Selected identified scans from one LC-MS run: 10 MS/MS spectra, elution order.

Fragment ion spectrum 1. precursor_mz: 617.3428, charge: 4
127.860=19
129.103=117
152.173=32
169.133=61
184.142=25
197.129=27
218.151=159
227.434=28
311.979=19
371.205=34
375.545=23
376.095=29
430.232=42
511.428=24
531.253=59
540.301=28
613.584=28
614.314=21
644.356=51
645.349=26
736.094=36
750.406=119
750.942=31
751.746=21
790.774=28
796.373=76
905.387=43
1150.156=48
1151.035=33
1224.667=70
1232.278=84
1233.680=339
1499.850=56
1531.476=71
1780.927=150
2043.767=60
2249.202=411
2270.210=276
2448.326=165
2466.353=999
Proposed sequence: PVYRQPPESLKLEAGDKKPDAK (90%)
Labelled peaks: 2466.35 (precursor), 2249.20 (b20), 1233.68 (precursor^2), 2270.21 (y20), 218.15 (y2), 1780.93 (b16), 750.41 (b20^3), 129.10 (y1-H2O), 169.13 (a2), 1499.85 (y14), 644.36 (b5), 430.23 (y4), 371.21 (b6^2), 197.13 (b2)

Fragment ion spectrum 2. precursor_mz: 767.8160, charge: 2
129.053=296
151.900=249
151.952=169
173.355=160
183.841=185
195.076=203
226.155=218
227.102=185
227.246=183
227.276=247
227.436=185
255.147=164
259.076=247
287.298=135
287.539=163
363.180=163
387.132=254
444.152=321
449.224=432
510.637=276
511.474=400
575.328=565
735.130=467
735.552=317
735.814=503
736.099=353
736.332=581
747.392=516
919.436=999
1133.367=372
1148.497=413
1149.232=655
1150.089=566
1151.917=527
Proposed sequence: (-17.03)-QM(+15.99)QGGDGDGGALGHHV (90%)
Labelled peaks: 919.44 (y10), 747.39 (y8), 449.22 (y4), 1148.50 (y13), 444.15 (b4), 387.13 (b3), 259.08 (b2), 195.08 (b2-CH4SO), 255.15 (y2)

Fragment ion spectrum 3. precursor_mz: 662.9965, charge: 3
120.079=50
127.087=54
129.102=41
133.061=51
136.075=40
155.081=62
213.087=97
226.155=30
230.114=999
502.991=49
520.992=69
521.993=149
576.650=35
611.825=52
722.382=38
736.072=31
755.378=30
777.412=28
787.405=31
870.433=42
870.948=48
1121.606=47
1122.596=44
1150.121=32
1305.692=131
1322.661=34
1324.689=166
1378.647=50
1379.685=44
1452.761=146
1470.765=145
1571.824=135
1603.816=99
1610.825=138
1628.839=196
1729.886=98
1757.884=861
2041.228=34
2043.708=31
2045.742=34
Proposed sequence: GPPKGPSRASSVTTFTGEPN (90%)
Labelled peaks: 230.11 (y2), 1757.88 (b18), 1628.84 (b17), 1452.76 (b15-H2O), 1470.77 (b15), 1610.83 (b17-H2O), 1571.82 (b16), 1305.69 (b14-H2O), 1729.89 (a18), 213.09 (y2-NH3), 155.08 (b2), 127.09 (a2), 611.83 (b13^2), 133.06 (y1), 120.08 (immonium F), 1121.61 (b12), 870.43 (b18-H2O^2), 226.16 (int(PK)), 777.41 (b16-H2O^2)

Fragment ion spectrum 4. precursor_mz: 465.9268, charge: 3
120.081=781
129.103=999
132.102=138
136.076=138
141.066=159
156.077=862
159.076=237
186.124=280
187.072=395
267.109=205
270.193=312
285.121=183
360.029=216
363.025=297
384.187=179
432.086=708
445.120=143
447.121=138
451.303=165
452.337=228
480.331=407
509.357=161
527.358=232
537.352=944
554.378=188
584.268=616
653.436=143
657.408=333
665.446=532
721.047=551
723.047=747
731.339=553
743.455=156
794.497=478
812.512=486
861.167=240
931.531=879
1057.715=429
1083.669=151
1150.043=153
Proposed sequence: RIPLGKFAEVEH (99%)
Labelled peaks: 537.35 (b5), 156.08 (y1), 120.08 (immonium F), 584.27 (y5), 731.34 (y6), 665.45 (b6), 812.51 (b7), 794.50 (b7-H2O), 480.33 (b4), 270.19 (b2), 186.12 (int(GK)), 452.34 (a4), 267.11 (y2-H2O), 285.12 (y2), 384.19 (y3), 509.36 (a5)

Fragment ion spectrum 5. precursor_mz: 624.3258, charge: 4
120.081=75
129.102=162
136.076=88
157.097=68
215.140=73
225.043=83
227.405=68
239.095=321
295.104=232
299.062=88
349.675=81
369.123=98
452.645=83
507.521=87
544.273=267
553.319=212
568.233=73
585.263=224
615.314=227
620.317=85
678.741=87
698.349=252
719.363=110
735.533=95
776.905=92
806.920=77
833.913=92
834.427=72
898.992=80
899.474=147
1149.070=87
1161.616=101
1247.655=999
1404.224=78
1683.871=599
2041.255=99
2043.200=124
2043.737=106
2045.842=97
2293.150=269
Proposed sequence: PSQSANLLAEAKKLNDAQAPKADN (90%)
Labelled peaks: 1247.66 (precursor^2), 1683.87 (y16), 544.27 (y5), 698.35 (b7), 615.31 (y6), 585.26 (b6), 898.99 (y17^2), 806.92 (y15^2), 568.23 (b6-NH3), 157.10 (a2)

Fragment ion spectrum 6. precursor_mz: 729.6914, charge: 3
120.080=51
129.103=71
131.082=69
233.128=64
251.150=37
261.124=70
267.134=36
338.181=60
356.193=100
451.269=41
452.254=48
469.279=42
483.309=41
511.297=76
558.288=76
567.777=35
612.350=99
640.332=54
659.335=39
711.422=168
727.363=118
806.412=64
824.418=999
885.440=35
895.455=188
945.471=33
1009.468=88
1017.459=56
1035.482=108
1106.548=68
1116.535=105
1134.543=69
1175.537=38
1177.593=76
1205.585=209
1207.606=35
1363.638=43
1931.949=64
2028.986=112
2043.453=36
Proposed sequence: SAPYFGKEEPSVAPSSTGKTF (90%)
Labelled peaks: 824.42 (y8), 895.46 (y9), 727.36 (y7), 2028.99 (y19), 1009.47 (b9), 558.29 (int(PSSTGK)), 261.12 (int(PY)), 131.08 (a2), 1931.95 (y18), 233.13 (int(PY-CO)), 806.41 (y8-H2O), 640.33 (y6), 120.08 (immonium F), 452.25 (y4), 1175.54 (b11-H2O), 267.13 (y2)

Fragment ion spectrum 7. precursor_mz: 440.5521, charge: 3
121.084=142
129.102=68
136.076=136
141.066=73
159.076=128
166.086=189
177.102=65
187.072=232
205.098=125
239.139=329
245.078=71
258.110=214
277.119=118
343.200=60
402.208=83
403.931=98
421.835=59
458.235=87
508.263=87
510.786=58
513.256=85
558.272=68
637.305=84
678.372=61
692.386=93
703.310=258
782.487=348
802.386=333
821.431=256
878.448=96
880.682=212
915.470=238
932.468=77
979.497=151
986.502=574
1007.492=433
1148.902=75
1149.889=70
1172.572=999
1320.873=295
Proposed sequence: FGEALVRHDEF (99%)
Labelled peaks: 1172.57 (y10), 986.50 (y8), 1007.49 (b9-H2O), 802.39 (y6), 703.31 (y5), 915.47 (y7), 187.07 (int(GE)), 258.11 (int(GEA)), 166.09 (y1), 159.08 (int(GE-CO)), 205.10 (b2), 277.12 (y2-H2O), 458.24 (y7^2), 508.26 (int(VRHD)), 513.26 (b9^2), 245.08 (int(DE)), 558.27 (y9^2), 177.10 (a2)

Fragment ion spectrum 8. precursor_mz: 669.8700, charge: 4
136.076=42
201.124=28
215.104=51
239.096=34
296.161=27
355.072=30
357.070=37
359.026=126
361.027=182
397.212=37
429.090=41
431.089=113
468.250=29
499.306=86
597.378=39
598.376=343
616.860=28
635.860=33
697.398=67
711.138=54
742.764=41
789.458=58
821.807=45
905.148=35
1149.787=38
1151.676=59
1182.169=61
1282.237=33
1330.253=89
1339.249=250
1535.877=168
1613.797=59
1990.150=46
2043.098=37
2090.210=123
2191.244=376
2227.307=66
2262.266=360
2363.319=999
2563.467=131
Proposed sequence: (+42.01)-ATVTATTKVPEIRDVTRIERIGAH (90%)
Labelled peaks: 2363.32 (y21), 2191.24 (y19), 2262.27 (y20), 1535.88 (y13), 2563.47 (y23), 2090.21 (y18), 697.40 (y18^3), 1182.17 (y21^2), 1151.68 (y10), 215.10 (b2), 397.21 (y4), 1282.24 (y23^2), 468.25 (b5-H2O), 201.12 (int(TV)), 296.16 (b3-H2O)

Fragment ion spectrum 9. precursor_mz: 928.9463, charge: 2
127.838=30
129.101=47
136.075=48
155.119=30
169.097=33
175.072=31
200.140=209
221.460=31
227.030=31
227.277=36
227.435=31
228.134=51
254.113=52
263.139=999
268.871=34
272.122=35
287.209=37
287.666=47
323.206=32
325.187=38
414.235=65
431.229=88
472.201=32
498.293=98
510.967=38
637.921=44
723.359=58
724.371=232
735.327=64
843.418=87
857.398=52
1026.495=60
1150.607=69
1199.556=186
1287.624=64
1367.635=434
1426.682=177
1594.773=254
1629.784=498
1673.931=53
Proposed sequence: NLPSSAGSGDKPLSDPAPF (90%)
Labelled peaks: 263.14 (y2), 1629.78 (y17), 1594.77 (b17), 200.14 (a2), 1426.68 (b15), 431.23 (y4), 843.42 (y8), 1287.62 (y13), 254.11 (int(PSS-H2O)), 228.13 (b2), 325.19 (b3), 272.12 (int(PSS)), 169.10 (int(PA)), 175.07 (int(SS))

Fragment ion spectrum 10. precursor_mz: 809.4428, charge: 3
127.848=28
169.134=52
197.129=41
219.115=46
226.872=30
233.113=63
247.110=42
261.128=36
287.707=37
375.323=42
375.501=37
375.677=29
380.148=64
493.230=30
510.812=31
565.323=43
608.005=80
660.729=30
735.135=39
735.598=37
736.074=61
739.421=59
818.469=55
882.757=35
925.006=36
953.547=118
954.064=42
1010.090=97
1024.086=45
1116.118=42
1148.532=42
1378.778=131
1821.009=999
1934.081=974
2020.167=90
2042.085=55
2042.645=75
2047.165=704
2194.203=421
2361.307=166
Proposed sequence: VPPASRSRSVLLDVSAGQLLM(+15.99)VD (90%)
Labelled peaks: 1821.01 (b18), 1934.08 (b19), 2047.17 (b20), 2194.20 (b21), 1378.78 (b13), 380.15 (y3), 233.11 (y2), 739.42 (b14^2), 818.47 (b16^2), 169.13 (a2), 219.12 (int(M(+15.99)V-CO)), 1024.09 (b20^2), 247.11 (int(M(+15.99)V)), 197.13 (b2), 261.13 (int(LM(+15.99))), 493.23 (y4)

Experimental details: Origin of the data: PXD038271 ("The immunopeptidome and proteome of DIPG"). Sample from Homo sapiens. Conditions of this sample: strain: SU-DIPG35; material: cultured cells; health: diffuse intrinsic pontine glioma; medium: tumor stem medium; extract: HLA-A2 peptide pull-down (BB7.2); method: Q Exactive Plus, nanoLC-MS/MS DDA. Keep in mind that nobody digested this sample with a protease before measuring it.